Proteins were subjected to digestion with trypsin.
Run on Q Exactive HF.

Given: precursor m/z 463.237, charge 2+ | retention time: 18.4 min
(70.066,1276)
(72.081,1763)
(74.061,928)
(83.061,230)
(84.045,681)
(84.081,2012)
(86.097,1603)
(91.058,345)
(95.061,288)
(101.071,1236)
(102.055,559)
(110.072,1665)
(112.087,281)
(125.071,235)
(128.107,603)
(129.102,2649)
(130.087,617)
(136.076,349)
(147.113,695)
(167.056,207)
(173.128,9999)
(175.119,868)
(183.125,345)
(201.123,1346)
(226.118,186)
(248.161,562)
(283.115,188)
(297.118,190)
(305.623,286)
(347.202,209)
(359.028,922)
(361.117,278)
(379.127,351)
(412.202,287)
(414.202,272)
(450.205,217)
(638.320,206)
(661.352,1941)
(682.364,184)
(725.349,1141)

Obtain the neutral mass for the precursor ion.
Computed: 924.459 Da. Method: (m/z − 1.00728) × 2.

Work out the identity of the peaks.
173.128 a2, 129.102 y1-H2O, 84.081 imm(K-NH3), 661.352 y7-CH4SO, 72.081 imm(V), 201.123 b2, 725.349 y7, 74.061 a1, 147.113 y1, 130.087 y1-NH3, 248.161 y2, 379.127 int SGSM[Oxidation], 414.202 b5-H2O, 638.320 y6

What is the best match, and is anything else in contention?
{"TVSGSM[Oxidation]VTK": "99%"}